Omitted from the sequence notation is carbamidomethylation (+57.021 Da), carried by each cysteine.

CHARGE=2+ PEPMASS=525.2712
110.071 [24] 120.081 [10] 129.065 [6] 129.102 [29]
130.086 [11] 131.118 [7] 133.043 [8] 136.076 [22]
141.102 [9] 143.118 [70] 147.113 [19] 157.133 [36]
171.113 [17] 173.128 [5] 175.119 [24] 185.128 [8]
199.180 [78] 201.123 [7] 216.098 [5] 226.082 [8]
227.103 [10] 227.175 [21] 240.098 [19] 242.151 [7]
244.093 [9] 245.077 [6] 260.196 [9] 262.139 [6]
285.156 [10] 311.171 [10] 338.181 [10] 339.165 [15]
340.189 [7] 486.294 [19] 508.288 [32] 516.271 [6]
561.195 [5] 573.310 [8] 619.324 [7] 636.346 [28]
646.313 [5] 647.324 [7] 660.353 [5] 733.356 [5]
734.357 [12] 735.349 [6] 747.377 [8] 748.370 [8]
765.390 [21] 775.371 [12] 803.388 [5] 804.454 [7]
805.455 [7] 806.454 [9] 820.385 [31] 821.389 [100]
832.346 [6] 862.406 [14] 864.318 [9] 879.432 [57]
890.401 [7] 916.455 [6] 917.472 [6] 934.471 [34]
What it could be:
#1 GINEQGLYR [99%]
Chemical formula: C45H72N14O15 | Monoisotopic mass: 1048.5302 Da | Mass error: -2.2 ppm | Intensity explained: 32% | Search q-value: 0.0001 | Precursor neutral mass: 1048.528 Da | Residues the ladder does not order: G1-I2, G6-L7
Interpreted peaks: 136.076 = immonium Y, 143.118 = a2, 171.113 = b2, 175.119 = y1, 285.156 = b3, 338.181 = y2, 508.288 = y4, 516.271 = precursor-H2O++, 619.324 = y5-NH3, 636.346 = y5, 747.377 = y6-H2O, 748.370 = y6-NH3, 765.390 = y6, 862.406 = y7-NH3, 879.432 = y7

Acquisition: Organisms in this study: Homo sapiens and Mus musculus. Proteins were subjected to digestion with trypsin. The fragments were produced by HCD.